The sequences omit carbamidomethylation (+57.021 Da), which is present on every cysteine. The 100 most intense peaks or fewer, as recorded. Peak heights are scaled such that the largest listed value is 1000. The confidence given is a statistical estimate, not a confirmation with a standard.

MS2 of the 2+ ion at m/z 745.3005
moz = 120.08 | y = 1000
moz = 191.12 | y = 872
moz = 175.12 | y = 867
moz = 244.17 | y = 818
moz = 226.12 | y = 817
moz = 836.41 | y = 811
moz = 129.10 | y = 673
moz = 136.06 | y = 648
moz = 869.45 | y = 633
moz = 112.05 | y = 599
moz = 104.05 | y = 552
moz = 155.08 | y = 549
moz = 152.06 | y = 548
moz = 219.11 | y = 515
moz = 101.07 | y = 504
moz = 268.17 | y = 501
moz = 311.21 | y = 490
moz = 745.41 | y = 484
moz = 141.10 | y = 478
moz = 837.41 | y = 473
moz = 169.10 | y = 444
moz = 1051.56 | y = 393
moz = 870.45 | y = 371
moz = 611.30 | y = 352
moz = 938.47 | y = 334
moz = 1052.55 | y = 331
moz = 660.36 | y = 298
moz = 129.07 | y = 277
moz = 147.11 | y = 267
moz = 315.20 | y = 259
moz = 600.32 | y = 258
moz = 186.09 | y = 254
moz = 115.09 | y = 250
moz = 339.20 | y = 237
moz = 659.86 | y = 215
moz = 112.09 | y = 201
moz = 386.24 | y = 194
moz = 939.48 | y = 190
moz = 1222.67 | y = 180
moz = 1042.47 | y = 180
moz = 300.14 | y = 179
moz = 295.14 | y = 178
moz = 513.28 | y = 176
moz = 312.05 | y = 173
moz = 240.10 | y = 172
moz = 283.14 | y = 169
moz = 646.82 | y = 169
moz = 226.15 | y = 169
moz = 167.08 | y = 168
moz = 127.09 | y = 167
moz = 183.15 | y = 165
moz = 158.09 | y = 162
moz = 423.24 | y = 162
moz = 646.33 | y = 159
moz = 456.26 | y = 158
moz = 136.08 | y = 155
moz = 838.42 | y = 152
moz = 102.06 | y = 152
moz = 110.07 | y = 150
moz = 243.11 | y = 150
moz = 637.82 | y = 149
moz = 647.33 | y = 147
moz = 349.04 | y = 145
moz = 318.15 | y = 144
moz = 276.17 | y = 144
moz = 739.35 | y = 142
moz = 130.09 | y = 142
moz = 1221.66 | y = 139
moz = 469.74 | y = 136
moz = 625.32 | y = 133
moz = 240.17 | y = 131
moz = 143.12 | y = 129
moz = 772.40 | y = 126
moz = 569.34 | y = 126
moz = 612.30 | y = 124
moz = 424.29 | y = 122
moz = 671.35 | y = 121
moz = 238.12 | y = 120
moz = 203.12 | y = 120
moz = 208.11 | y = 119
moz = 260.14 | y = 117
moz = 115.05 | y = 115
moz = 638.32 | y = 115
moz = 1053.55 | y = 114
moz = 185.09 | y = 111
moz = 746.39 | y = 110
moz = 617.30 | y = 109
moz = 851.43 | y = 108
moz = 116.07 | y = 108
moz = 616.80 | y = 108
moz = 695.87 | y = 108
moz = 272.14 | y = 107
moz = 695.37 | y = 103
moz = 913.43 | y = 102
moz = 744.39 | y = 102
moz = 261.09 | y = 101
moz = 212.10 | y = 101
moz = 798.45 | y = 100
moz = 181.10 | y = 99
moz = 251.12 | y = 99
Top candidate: AFMES(ph)DDEVAAPK
Confidence: secure, 98%
Calculated monoisotopic mass: 1488.5844 Da | Matched intensity: 23% | Backbone bonds with an ion: 5 of 12 | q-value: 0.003 | Protein match: Eukaryotic translation initiation factor 3 subunit C (nip-1, Q7SBD4) | Position in protein: 206-218 | Organism: Neurospora crassa | Precursor neutral mass: 1488.586 Da | Order not fixed by the main ion series: A1-F2, M3-V9
Explained peaks:
- imm. E, 102.06
- imm. M, 104.05
- imm. F, 120.08
- y1-18, 129.10
- y1-17, 130.09
- y1, 147.11
- a2, 191.12
- b2, 219.11
- y2-18, 226.15
- y2, 244.17
- y3, 315.20
- internal-VAAP, 339.20
- y4, 386.24
- y9-98, 913.43
- y10-98, 1042.47

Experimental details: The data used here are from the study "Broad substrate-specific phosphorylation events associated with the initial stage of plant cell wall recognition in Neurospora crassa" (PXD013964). The origin of the sample is Neurospora crassa. The sample: strain: FGSC 2489; genotype: wild type; medium: Vogel's salts, pre-grown on 2% sucrose; treatment: D-xylose; dose: 2 mM; time: 2 minute; extract: IMAC phosphopeptide enrichment. The protease used was trypsin. Instrument = Q Exactive.